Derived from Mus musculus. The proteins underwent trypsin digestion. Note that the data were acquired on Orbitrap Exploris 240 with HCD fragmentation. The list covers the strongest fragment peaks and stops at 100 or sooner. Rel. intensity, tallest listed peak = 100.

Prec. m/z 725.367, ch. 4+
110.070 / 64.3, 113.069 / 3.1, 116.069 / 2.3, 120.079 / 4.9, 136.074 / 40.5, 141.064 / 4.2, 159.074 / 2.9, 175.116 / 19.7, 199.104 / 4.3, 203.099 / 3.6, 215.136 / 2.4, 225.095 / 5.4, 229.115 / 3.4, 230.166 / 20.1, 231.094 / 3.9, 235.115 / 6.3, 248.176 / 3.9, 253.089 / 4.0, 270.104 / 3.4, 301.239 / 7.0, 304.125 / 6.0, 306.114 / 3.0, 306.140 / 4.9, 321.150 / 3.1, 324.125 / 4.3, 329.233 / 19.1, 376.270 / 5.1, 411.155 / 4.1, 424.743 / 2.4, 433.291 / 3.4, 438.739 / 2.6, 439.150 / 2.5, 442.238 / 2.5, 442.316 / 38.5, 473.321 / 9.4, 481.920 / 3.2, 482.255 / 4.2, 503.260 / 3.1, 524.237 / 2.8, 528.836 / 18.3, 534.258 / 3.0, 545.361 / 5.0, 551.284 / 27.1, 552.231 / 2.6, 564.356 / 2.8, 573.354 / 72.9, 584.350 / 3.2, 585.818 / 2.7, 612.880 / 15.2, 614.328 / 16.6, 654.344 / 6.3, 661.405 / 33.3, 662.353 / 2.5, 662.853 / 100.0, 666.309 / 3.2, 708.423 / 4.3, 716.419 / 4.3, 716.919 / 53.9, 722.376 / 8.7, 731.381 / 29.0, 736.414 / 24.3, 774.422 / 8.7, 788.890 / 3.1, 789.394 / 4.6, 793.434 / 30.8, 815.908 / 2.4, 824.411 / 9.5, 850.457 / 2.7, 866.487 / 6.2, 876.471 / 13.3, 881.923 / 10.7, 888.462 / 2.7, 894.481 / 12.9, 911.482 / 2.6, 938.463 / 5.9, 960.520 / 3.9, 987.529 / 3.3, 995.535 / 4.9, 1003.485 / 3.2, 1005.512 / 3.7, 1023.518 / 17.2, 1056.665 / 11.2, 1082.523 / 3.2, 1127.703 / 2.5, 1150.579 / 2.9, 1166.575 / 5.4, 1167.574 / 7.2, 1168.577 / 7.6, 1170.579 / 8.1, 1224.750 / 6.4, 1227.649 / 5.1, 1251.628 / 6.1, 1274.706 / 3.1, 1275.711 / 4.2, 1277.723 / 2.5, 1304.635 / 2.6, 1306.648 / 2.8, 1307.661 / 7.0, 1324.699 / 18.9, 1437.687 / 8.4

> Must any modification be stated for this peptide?
Affirmative: a TMT 6/10/11-plex tag on the N-terminus and a TMT 6/10/11-plex tag on K16.

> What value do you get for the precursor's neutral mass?
Mass (neutral) 2897.439 Da, computed as (m/z − 1.00728) × 4.

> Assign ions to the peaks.
175.116	y1
551.284	y4
666.309	y5
585.818	y7^2
1227.649	y8
614.328	y8^2
1324.699	y9
662.853	y9^2
442.238	y9^3
731.381	y10^2
788.890	y11^2
824.411	y12^2
881.923	y13^2
329.233	b1
442.316	b2
573.354	b3
736.414	b4
793.434	b5
894.481	b6
1023.518	b7
1251.628	b9
1437.687	b11
321.150	y2-NH3
534.258	y4-NH3
1307.661	y9-NH3
654.344	y9-NH3^2
722.376	y10-H2O^2
876.471	b6-H2O
1005.512	b7-H2O
301.239	a1
545.361	a3
708.423	a4
866.487	a6
141.064	internal-GT-H2O
159.074	internal-GT
203.099	internal-TE-CO
225.095	internal-DH-CO
229.115	internal-LD
231.094	internal-TE
235.115	internal-HP
253.089	internal-DH
324.125	internal-ADH
439.150	internal-DADH
774.422	internal-PGFK(tmt)D
888.462	internal-PGFK(tmt)DN
110.070	imm(H)
120.079	imm(F)
136.074	imm(Y)
230.166	whole tag
789.394	y11^2+i

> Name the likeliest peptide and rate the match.
(tmt)-VLMYGTELDADHPGFK(tmt)DNVYR (secure, 99%)

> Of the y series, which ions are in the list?
y1, y4, y5, y7, y8, y9, y10, y11, y12 and y13.